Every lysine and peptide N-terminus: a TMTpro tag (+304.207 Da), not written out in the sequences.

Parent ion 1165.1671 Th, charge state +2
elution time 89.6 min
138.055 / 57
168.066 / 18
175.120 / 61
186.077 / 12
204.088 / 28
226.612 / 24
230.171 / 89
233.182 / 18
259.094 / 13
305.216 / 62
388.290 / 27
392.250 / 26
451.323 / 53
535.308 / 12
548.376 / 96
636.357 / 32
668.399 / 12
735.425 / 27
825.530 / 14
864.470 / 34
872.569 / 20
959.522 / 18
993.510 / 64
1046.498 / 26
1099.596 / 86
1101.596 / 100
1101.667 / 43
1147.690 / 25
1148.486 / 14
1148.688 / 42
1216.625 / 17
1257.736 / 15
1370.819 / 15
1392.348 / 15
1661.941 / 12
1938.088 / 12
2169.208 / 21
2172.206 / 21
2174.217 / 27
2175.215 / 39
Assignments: 451.323 = y1 +K; 548.376 = y2 +P; 872.569 = y5 +APR; 1257.736 = y8 +QQE; 1370.819 = y9 +L; 1661.941 = y11 +YQ; 1938.088 = y13 +YL; 392.250 = b1 +S; 668.399 = b3 +YL; 959.522 = b5 +YQ; 305.216 = cleaved tag
Top hit: SYLYQLQQEAPRPK (confidence 99%)
PTMs: only the fixed ones; Elemental formula: C94[13C]14H171N23[15N]4O29; Calculated monoisotopic mass: 2328.3087 Da; Mass error: +4.7 ppm; Bonds covered: 7 of 13; Source protein: Chimaerin (Chn2, Q3V2R3); Order not shown by the fragments: Y2-L3, Y4-Q5, Q7-E9, A10-R12

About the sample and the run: Source species: Mus musculus. Recorded for this sample: run type: fraction series; material: cerebellum; fraction: 20. Protease: trypsin. Acquired on Orbitrap Exploris 480 with HCD.